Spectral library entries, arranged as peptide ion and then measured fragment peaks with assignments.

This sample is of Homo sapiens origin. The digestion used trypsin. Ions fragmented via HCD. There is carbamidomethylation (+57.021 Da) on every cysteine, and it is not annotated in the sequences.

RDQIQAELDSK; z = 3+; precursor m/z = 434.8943
peak 129.07 4
peak 129.10 11 <y1-H2O+>
peak 130.09 4 <y1-NH3+>
peak 147.11 8 <y1+>
peak 159.09 5
peak 170.06 6
peak 200.60 5 <b3++>
peak 201.09 6 <AE internal>
peak 208.95 7
peak 210.95 17
peak 212.95 5
peak 216.14 4 <y2-H2O+>
peak 234.15 34 <y2+>
peak 234.63 11
peak 243.15 11
peak 257.14 4 <b4++>
peak 260.20 7
peak 272.14 16 <b2+>
peak 289.16 7
peak 322.92 7
peak 331.16 3 <y3-H2O+>
peak 349.17 14 <y3+>
peak 372.20 10 <a3+>
peak 386.70 3 <y7-H2O++>
peak 400.20 100 <b3+>
peak 462.26 20 <y4+>
peak 485.28 25 <a4+>
peak 489.27 4
peak 496.25 3 <b4-NH3+>
peak 513.28 44 <b4+>
peak 530.31 13
peak 573.29 6 <y5-H2O+>
peak 591.30 15 <y5+>
peak 600.30 4
peak 641.34 12 <b5+>
peak 662.34 47 <y6+>
peak 712.37 4 <b6+>
peak 772.38 3 <y7-H2O+>
peak 773.37 24 <y7-NH3+>
peak 790.40 8 <y7+>
Certainty: 0.99

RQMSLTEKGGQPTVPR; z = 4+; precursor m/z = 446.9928
peak 129.10 25
peak 149.02 11
peak 149.05 8
peak 171.11 10
peak 175.12 29 <y1+>
peak 195.11 9
peak 240.13 9
peak 255.15 15 <y2-NH3+>
peak 272.17 96 <y2+>
peak 285.17 51 <b2+>
peak 309.16 23
peak 341.02 9
peak 342.02 15
peak 343.02 41
peak 354.18 19
peak 359.03 26
peak 360.03 36
peak 361.03 100
peak 371.24 56 <y3+>
peak 416.21 31 <b3+>
peak 430.09 8
peak 431.09 39
peak 472.29 41 <y4+>
peak 482.28 21
peak 485.23 31 <b4-H2O+>
peak 503.24 61 <b4+>
peak 551.33 43 <y5-H2O+>
peak 553.29 8
peak 569.34 49 <y5+>
peak 585.33 9
peak 588.33 13 <a5+>
peak 601.30 12
peak 608.81 9 <b11++>
peak 616.33 48 <b5+>
peak 640.34 10
peak 699.36 9 <b6-H2O+>
peak 717.37 13 <b6+>
peak 793.44 8 <y8-H2O+>
peak 811.44 10 <y8+>
peak 846.42 27 <b7+>
Certainty: 0.99

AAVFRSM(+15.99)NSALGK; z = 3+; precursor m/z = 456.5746
peak 102.05 7
peak 110.07 8
peak 115.09 47 <a2+>
peak 120.08 6 <F immonium>
peak 129.10 19 <y1-H2O+>
peak 130.09 12 <y1-NH3+>
peak 136.08 9
peak 143.08 32 <b2+>
peak 143.12 13 <AV-CO internal>
peak 147.11 24 <y1+>
peak 171.11 5 <AV internal>
peak 186.12 9 <y2-H2O+>
peak 187.11 4 <y2-NH3+>
peak 204.13 47 <y2+>
peak 237.96 6
peak 242.15 4 <b3+>
peak 317.22 16 <y3+>
peak 368.90 8
peak 388.26 4 <y4+>
peak 419.70 5
peak 490.25 5 <y9++>
peak 522.59 4
peak 531.79 30 <y10-CH4SO++>
peak 554.78 4 <y10-H2O++>
peak 555.27 8 <y10-NH3++>
peak 563.79 100 <y10++>
peak 581.32 43 <y11-CH4SO++>
peak 613.32 84 <y11++>
peak 616.84 27 <y12-CH4SO++>
peak 648.84 35 <y12++>
peak 810.35 6
peak 845.43 5
peak 909.43 11
peak 916.47 5
peak 923.44 5
peak 958.51 6
peak 980.46 11 <b9+>
peak 1022.51 9
peak 1079.53 5
peak 1093.55 4
Certainty: 0.99